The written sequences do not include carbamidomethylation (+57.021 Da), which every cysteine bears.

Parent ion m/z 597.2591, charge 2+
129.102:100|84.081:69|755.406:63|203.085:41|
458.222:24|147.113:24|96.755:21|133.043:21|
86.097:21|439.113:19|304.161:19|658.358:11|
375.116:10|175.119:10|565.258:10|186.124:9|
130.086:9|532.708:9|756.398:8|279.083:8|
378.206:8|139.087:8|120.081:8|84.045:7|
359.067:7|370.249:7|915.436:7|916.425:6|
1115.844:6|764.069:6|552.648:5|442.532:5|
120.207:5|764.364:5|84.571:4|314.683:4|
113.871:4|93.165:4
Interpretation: M[Oxidation]MCPPKEER - 70%; or MM[Oxidation]CPPKEER - 25%
Too few site-determining ions to place the modification firmly.
Protein match: VWFC domain-containing protein (TRIADDRAFT_64394, B3SCG0); Observed mass: 1192.504 Da
Peak identities (best match): 175.12 y1+, 304.16 y2+, 658.36 y5+, 755.41 y6+, 378.21 y6++, 915.44 y7+, 458.22 y7++, 279.08 b2+, 439.11 b3+, 375.12 b3-CH4SO+, 565.26 parent-CH4SO++, 84.05 imm E-H2O, 84.08 imm K-NH3, 133.04 imm C(cam)

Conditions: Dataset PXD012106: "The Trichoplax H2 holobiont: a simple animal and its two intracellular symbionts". Taxonomy: Trichoplax sp. H2. Recorded for this sample: material: whole animals. Cleaved with trypsin. Instrument = Q Exactive; fragmentation = HCD.